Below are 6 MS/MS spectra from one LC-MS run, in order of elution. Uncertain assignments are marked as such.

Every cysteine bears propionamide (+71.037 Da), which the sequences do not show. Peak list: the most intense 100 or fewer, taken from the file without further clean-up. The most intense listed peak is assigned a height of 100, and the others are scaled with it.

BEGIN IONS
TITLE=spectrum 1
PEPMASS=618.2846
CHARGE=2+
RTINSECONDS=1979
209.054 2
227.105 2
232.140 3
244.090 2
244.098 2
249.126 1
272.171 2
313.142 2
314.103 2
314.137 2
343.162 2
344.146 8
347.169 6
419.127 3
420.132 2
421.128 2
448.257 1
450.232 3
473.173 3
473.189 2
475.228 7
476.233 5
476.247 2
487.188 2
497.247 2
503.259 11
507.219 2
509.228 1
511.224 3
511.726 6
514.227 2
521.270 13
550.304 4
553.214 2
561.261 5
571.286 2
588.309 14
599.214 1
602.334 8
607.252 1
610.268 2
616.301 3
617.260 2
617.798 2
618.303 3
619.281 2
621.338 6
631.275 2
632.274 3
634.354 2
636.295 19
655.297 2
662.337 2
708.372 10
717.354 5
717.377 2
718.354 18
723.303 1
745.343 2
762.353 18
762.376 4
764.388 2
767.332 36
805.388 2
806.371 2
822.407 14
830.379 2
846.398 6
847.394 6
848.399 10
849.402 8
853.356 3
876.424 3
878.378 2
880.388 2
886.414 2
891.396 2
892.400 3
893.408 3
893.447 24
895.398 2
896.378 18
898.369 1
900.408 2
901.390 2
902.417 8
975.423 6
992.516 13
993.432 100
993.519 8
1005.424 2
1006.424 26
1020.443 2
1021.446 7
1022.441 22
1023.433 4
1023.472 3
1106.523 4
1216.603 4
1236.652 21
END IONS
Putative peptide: ELPEMDATSSR, probability 0.99
Theoretical neutral mass: 1234.5500 Da
Intensity explained: 34%
Species: Homo sapiens
Precursor neutral mass: 1234.555 Da
Marked peaks: 450.232 y4, 473.173 PEMD internal, 503.259 y5-H2O, 521.270 y5, 636.295 y6, 767.332 y7, 878.378 y8-H2O, 896.378 y8, 975.423 y9-H2O, 993.432 y9, 1106.523 y10
Probable second peptide in the scan: LVCEDVNVDR, 2+, precursor 616.80. Ions: 631.275 b5, 717.354 y6, 846.398 y7, 1020.443 y8

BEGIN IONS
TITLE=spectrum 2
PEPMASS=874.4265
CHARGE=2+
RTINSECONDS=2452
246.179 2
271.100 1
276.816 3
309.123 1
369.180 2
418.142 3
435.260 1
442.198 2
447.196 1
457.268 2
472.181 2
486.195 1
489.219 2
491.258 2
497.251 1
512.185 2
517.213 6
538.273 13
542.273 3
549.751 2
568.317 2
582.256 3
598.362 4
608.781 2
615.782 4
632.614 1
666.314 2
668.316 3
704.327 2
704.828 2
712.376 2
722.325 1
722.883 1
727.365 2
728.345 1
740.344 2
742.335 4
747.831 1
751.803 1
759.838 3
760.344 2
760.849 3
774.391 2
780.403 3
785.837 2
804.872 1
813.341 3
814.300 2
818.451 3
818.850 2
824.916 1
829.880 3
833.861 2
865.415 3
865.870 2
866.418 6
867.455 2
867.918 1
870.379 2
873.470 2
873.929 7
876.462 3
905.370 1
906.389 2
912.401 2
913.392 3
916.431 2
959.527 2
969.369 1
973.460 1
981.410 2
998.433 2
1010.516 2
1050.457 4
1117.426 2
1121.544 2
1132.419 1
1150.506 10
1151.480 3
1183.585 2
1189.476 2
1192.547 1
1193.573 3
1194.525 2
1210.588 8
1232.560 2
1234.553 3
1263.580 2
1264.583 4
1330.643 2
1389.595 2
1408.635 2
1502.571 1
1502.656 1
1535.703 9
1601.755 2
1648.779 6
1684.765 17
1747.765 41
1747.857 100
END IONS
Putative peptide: VLQGSITHCAEPYMK, probability 0.99
Theoretical neutral mass: 1746.8433 Da
Intensity explained: 43%
Species: Homo sapiens
Precursor neutral mass: 1746.838 Da
Marked peaks: 497.251 b9-NH3²⁺, 538.273 y4, 598.362 b6, 704.327 y12²⁺, 704.828 y12²⁺ iso1, 759.838 y13-NH3²⁺, 760.344 y13-NH3²⁺ iso1, 818.451 b8-H2O, 912.401 y7, 1010.516 b9, 1150.506 y9, 1193.573 b11-NH3, 1210.588 b11, 1263.580 y10, 1535.703 y13, 1601.755 b14, 1648.779 y14, 1747.857 p

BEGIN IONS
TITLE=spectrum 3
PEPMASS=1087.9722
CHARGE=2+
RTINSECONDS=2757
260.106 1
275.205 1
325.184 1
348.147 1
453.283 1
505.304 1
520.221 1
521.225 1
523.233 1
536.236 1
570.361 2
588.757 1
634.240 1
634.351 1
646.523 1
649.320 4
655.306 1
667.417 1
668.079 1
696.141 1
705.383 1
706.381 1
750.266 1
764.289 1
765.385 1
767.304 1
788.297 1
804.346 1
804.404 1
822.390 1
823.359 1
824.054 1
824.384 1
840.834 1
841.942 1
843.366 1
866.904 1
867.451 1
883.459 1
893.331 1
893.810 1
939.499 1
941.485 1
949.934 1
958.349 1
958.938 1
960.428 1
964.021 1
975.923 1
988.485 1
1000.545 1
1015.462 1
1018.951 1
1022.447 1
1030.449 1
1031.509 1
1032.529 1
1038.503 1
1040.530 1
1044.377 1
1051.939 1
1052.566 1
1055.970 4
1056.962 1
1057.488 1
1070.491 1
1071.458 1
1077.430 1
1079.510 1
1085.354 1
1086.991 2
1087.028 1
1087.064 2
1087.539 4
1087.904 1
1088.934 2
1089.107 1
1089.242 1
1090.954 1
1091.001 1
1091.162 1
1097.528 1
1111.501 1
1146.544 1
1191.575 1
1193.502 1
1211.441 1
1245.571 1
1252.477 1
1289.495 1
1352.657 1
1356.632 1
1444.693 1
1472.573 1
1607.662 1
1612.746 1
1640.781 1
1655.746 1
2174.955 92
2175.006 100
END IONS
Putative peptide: MQM[+15.9949]LEDEDDLAYAETEKK, probability 0.55; or something unlisted, probability 0.45
Precursor neutral mass: 2173.930 Da
Marked peaks: 260.106 b2, 275.205 y2, 505.304 y4, 520.221 b4, 521.225 b4 iso1, 634.351 y5, 705.383 y6, 764.289 b6, 893.331 b7, 1022.447 y17²⁺, 1052.566 y9, 1289.495 b11-H2O, 1655.746 y14, 2174.955 p
Probable second peptide in the scan: KYEDICPSTHNMDVPNIK, 2+, precursor 1088.02. Ions: 536.236 b4, 570.361 y5, 649.320 b5, 1352.657 y12

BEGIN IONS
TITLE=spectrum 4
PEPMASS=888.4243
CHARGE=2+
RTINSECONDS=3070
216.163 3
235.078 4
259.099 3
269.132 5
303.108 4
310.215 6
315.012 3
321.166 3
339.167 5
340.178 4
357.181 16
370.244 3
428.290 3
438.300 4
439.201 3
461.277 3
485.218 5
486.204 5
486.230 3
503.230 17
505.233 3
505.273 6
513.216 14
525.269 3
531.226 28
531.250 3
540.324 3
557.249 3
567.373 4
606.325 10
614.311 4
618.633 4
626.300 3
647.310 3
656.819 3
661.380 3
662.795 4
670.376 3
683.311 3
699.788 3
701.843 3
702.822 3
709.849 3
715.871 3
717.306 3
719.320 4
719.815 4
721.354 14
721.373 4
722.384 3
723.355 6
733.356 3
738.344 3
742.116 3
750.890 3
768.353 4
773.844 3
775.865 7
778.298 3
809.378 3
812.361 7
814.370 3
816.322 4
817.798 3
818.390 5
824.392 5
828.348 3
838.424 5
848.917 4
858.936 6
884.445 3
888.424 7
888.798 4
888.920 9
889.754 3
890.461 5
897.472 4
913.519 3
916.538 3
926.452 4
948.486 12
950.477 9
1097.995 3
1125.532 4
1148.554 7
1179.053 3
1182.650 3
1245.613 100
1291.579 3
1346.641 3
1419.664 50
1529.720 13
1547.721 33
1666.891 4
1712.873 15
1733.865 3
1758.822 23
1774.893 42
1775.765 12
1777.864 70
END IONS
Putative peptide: EVQCPEANIDTALCK, probability 0.99
Theoretical neutral mass: 1774.8230 Da
Intensity explained: 44%
Species: Homo sapiens
Precursor neutral mass: 1774.834 Da
Marked peaks: 339.167 b3-H2O, 357.181 b3, 503.230 a4, 505.273 y4, 513.216 b4-H2O, 525.269 PEANI internal, 531.226 b4, 606.325 y5, 614.311 y11-H2O²⁺, 721.354 y6, 828.348 b7, 888.424 p²⁺, 888.920 p²⁺ iso1, 948.486 y8, 1148.554 y10, 1245.613 y11, 1419.664 y12, 1529.720 y13-H2O, 1547.721 y13

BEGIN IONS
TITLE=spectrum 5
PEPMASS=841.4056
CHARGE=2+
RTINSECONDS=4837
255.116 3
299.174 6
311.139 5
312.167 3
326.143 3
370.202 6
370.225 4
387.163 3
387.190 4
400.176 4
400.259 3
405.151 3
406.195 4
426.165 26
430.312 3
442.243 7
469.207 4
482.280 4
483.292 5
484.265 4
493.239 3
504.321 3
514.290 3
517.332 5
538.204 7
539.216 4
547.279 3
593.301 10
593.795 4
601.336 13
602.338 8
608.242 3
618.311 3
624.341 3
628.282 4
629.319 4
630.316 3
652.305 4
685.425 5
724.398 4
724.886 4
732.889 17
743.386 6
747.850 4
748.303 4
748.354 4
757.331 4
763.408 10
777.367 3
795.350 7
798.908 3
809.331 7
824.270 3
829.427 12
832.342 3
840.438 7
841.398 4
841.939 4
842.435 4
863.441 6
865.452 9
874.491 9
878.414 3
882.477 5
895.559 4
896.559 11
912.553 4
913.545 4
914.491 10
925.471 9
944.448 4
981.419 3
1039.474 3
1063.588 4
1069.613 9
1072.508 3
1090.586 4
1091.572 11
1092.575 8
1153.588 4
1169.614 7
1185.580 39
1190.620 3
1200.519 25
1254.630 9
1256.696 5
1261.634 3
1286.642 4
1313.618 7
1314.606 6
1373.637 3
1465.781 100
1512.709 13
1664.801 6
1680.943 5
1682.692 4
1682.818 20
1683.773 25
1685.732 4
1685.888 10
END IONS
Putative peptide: FYDAPYEYELMLK, probability 0.90
Theoretical neutral mass: 1680.7745 Da
Intensity explained: 13%
Species: Homo sapiens
Precursor neutral mass: 1680.797 Da
Marked peaks: 311.139 b2, 426.165 b3, 504.321 y4, 593.301 y9²⁺, 841.398 p²⁺, 925.471 y7, 1185.580 y9

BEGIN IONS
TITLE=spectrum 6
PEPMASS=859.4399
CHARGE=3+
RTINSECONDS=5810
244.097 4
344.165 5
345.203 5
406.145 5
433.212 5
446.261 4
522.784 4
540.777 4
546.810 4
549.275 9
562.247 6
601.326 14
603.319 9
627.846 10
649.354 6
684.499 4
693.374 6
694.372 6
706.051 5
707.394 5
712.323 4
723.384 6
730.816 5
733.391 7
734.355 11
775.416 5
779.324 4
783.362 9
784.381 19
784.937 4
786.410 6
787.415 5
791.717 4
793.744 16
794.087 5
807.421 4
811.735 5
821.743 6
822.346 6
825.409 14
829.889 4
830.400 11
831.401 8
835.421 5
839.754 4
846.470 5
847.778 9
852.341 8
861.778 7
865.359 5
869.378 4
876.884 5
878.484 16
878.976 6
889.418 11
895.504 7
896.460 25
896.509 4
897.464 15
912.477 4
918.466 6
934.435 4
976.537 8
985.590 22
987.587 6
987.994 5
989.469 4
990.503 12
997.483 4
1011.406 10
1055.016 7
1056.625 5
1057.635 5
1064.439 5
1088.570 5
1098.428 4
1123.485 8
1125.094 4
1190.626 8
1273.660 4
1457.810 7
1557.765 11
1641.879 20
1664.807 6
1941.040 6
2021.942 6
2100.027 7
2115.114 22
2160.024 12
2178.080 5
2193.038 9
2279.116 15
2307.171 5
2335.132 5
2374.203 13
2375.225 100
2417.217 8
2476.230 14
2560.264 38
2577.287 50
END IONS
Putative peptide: ALLTWTLNPQIDNEALFSCEVK, probability 0.90
Theoretical neutral mass: 2575.2992 Da
Intensity explained: 15%
Species: Homo sapiens
Precursor neutral mass: 2575.298 Da
Marked peaks: 549.275 y4, 783.362 y6, 889.418 y15²⁺, 895.504 b8-H2O, 896.460 y7, 896.509 b8-H2O iso1, 897.464 y7 iso1, 987.994 y17-NH3²⁺, 1941.040 b17, 2160.024 y18-H2O, 2178.080 y18, 2279.116 y19, 2374.203 y20-H2O

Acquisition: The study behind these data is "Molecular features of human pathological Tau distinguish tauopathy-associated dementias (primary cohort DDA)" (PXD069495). The sample analysed here came from Homo sapiens. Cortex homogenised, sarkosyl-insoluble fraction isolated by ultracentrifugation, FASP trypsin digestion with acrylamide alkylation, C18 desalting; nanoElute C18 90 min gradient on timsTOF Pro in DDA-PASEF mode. Recorded for this sample: material: cerebral cortex; clinical group: chronic traumatic encephalopathy; extract: sarkosyl-insoluble fraction. Peptides were generated by digestion with trypsin. Analysis was carried out on timsTOF Pro.